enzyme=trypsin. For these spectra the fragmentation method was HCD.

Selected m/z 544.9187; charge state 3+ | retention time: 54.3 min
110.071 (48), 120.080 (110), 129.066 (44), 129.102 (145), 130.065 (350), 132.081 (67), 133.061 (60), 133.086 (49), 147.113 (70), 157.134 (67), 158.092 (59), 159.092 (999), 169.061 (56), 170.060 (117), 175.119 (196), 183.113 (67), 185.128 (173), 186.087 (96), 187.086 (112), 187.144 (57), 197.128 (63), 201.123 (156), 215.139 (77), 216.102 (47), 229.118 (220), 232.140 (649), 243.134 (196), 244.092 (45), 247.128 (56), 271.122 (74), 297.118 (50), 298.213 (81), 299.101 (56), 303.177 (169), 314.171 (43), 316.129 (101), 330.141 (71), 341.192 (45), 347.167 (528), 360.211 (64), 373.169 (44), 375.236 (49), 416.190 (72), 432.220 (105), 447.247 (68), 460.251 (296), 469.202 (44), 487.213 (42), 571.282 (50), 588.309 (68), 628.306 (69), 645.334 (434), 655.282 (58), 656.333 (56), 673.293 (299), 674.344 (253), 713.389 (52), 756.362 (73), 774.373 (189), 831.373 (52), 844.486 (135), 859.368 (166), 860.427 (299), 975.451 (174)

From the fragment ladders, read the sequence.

The 3+ precursor at m/z 544.9187 corresponds to a neutral mass of 1631.734 Da.

y-ion ladder, read starting at the C-terminus, from H2O plus a proton (19.018):
y1 175.119: +156.101 = R
y2 232.140: +57.021 = G
y3 347.167: +115.027 = a gap consistent with D
y4 460.251: +113.084 = L/I
y5 588.309: +128.058 = Q
y6 645.334: +57.025 = G
y7 774.373: +129.039 = E
The last y ion falls 858.37 short of MH+, which corresponds to a gap, not read here

Reading the b ions from the N-terminus, with a proton (1.007) as the start:
b 373.169: +372.162 = a gap consistent with W + W
b 487.213: +114.044 = a gap consistent with N, or G + G
b 673.293: +186.080 = W
b 859.368: +186.075 = W

Combined: <gap 372.162><gap 114.044>WWEGQL<gap 115.027>GR. These steps give only the mass of each gap. I and L are not distinguished.

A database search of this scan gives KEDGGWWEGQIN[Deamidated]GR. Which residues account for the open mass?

KED accounts for the 372.162 gap (calc. 372.164).
GG accounts for the 114.044 gap (calc. 114.043).
N[Deamidated] accounts for the 115.027 gap (calc. 115.027).
Its calculated mass is 1631.733 Da, and the precursor gives 1631.734.

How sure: firm, 99%
Identified fragments: y1 +R at 175.12; y2 +G at 232.14; y3 +N[Deamidated] at 347.17; y4 +I at 460.25; y5 +Q at 588.31; y6 +G at 645.33; y7 +E at 774.37; b3 +KED at 373.17; b3^2+ at 187.09; b5 +GG at 487.21; b6 +W at 673.29; b7 +W at 859.37; y1-NH3 at 158.09; y3-NH3 at 330.14; y5-NH3 at 571.28; y6-NH3 at 628.31; y7-H2O at 756.36; b5-H2O at 469.20; b6-H2O at 655.28; a7 at 831.37; int. GQ at 186.09; int. IN[Deamidated]-CO at 201.12; int. IN[Deamidated] at 229.12; int. WE at 316.13; imm(W) at 159.09